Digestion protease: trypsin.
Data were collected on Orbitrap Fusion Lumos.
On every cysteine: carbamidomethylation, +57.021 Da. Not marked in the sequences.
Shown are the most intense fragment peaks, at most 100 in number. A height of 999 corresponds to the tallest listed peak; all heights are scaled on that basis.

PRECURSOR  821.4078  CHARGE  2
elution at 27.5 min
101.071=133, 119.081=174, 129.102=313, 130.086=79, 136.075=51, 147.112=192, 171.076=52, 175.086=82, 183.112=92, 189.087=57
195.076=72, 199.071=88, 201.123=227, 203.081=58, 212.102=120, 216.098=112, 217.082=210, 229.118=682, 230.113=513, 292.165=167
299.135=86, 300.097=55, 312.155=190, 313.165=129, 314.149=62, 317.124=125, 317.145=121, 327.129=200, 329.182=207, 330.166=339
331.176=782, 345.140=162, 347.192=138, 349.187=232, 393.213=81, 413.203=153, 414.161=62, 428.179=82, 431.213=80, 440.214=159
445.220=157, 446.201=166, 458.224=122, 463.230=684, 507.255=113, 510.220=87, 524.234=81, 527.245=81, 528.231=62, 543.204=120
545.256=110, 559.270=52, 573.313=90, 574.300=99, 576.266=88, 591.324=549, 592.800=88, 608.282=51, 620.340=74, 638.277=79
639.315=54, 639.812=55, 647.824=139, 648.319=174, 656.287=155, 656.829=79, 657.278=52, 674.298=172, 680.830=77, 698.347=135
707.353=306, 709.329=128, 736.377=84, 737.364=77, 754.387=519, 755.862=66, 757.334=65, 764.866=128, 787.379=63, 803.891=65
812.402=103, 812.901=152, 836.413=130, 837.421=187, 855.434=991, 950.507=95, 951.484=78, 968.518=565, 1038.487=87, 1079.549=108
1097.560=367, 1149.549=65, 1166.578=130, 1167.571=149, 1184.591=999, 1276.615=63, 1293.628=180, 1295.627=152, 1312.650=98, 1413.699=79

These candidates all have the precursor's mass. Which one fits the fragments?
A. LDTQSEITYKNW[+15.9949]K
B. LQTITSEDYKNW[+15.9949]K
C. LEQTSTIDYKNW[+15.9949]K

A; LDTQSEITYKNW[+15.9949]K.

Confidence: probable
Matched peaks:
147.112: y1
349.187: y2
463.230: y3
591.324: y4
754.387: y5
855.434: y6
968.518: y7
1097.560: y8
1184.591: y9
592.800: y9^2
1312.650: y10
656.829: y10^2
1413.699: y11
707.353: y11^2
764.866: y12^2
229.118: b2
330.166: b3
458.224: b4
545.256: b5
674.298: b6
787.379: b7
1293.628: b11
129.102: y1-18
130.086: y1-17
331.176: y2-18
445.220: y3-18
446.201: y3-17
573.313: y4-18
574.300: y4-17
737.364: y5-17
837.421: y6-18
950.507: y7-18
951.484: y7-17
1079.549: y8-18
1166.578: y9-18
1167.571: y9-17
1295.627: y10-17
647.824: y10-18^2
648.319: y10-17^2
698.347: y11-18^2
755.862: y12-18^2
312.155: b3-18
440.214: b4-18
527.245: b5-18
528.231: b5-17
656.287: b6-18
657.278: b6-17
201.123: a2
812.402: precursor-18^2
812.901: precursor-17^2
189.087: int(DT-28)
199.071: int(DT-18)
212.102: int(TQ-18)
216.098: int(QS)
217.082: int(DT)
230.113: int(TQ)
292.165: int(YK)
299.135: int(TQS-18)
317.124: int(NW[+15.9949])
317.145: int(TQS)
327.129: int(DTQ-18)
345.140: int(DTQ)
393.213: int(TYK)
431.213: int(SEIT)
507.255: int(TYKN)
608.282: int(YKNW[+15.9949])
101.071: Q immonium
136.075: Y immonium